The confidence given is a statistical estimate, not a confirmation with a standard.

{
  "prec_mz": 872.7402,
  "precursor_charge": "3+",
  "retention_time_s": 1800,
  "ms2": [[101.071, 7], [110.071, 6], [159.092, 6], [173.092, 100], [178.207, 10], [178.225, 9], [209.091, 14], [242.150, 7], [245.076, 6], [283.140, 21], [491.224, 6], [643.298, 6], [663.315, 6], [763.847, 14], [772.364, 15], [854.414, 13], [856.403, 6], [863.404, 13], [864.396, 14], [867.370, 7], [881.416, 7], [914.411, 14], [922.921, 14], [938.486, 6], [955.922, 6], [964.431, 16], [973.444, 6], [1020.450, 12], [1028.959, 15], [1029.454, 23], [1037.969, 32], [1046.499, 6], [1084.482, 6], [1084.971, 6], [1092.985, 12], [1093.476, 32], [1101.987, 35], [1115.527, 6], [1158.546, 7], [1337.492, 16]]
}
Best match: QLEHQSSAPHNISNWDTEQIQPG
Chance of being right: 0.90
PTMs: none; Elemental formula: C111H166N34O40; Monoisotopic mass: 2615.2001 Da; Precursor mass error: -0.5 ppm; Precursor neutral mass: 2615.199 Da; Cleavage: one end was not made by the enzyme
Peak identities: [(101.071, "a1"), (110.071, "Imm-H"), (159.092, "Imm-W"), (173.092, "y2"), (242.150, "b2"), (283.140, "y3-H2O"), (491.224, "b4-NH3"), (663.315, "b12-NH3^2"), (763.847, "b14-NH3^2"), (856.403, "b15-H2O^2"), (863.404, "b8-H2O"), (864.396, "b8-NH3"), (881.416, "b8"), (914.411, "b16-NH3^2"), (922.921, "b16^2"), (964.431, "b17-H2O^2"), (973.444, "b17^2"), (1028.959, "b18-H2O^2"), (1029.454, "b18-NH3^2"), (1037.969, "b18^2"), (1092.985, "b19-H2O^2"), (1093.476, "b19-NH3^2"), (1101.987, "b19^2"), (1115.527, "b10"), (1158.546, "b20^2")]

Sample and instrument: Sample details: run type: standard; material: synthetic tryptic peptide pool. Tandem mass spectra were obtained on Orbitrap Fusion ETD by means of HCD fragmentation. These are synthetic peptides, not a digest.